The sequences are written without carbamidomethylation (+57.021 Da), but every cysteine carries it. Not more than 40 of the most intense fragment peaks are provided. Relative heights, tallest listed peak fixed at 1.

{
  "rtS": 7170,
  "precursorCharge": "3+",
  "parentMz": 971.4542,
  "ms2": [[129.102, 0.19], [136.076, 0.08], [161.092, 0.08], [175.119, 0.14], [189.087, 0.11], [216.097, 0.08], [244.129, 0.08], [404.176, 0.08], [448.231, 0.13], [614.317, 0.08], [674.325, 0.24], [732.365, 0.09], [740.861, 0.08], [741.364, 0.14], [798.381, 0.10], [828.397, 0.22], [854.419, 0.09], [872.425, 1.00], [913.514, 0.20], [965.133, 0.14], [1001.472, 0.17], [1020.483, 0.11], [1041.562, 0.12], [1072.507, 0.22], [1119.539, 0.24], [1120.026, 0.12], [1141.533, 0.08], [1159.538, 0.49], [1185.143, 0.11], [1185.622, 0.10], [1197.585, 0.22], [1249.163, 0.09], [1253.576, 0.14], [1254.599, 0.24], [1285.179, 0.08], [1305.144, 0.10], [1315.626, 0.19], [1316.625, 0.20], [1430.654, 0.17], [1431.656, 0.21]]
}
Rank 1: TSNTNGVDTILDKVDGVSAEPTPESWR with an aluminium ion in place of three protons (+23.958 Da); the site is not settled (confidence 0.40)
Measured neutral mass: 2911.341 Da
Fragment annotation:
161.092 a2
175.119 y1
189.087 b2
216.097 int NT
244.129 int DK
404.176 b4
448.231 y3
674.325 y5
854.419 y7-H2O
872.425 y7
1001.472 y8
1072.507 y9
1120.026 b22^2
1141.533 y10-H2O
1159.538 y10
1315.626 y12
1316.625 y12 iso1
1430.654 y13
1431.656 y13 iso1

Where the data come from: Sample species: Mus musculus. The sample: genotype: wild type; material: kidney; extract: integral membrane fraction (carbonate-extracted); time: adult. Protein digestion was performed with trypsin.